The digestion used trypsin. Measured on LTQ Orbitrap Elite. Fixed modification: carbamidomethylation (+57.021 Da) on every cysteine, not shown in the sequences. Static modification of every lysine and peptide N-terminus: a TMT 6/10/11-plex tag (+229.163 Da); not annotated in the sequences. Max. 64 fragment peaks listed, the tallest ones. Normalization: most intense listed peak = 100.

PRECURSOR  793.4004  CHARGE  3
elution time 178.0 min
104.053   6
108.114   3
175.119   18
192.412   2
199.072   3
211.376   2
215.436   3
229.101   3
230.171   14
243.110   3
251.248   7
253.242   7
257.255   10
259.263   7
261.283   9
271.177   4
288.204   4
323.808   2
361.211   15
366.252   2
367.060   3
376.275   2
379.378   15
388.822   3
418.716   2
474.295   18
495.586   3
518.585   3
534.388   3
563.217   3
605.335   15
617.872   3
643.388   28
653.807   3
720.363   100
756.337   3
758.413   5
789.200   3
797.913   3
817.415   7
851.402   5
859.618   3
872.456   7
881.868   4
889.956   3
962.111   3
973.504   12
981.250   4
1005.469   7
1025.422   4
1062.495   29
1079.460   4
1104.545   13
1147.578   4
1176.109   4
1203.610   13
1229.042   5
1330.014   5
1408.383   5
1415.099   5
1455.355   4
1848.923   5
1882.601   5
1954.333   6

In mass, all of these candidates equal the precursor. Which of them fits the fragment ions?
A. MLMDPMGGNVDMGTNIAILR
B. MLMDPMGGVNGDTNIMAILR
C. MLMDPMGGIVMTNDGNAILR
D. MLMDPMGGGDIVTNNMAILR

MLMDPMGGIVMTNDGNAILR, labeled C.

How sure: 99%
Peak identities: y1 at 175.12 | y2 at 288.20 | y6 at 643.39 | y7 at 758.41 | y8 at 872.46 | y9 at 973.50 | y10 at 1104.55 | y11 at 1203.61 | b1 at 361.21 | b2 at 474.30 | b3 at 605.34 | b4 at 720.36 | b5 at 817.42 | b7 at 1005.47 | b8 at 1062.50 | y2-NH3 at 271.18 | internal-PM at 229.10 | internal-GNA at 243.11 | M immonium at 104.05 | intact tag at 230.17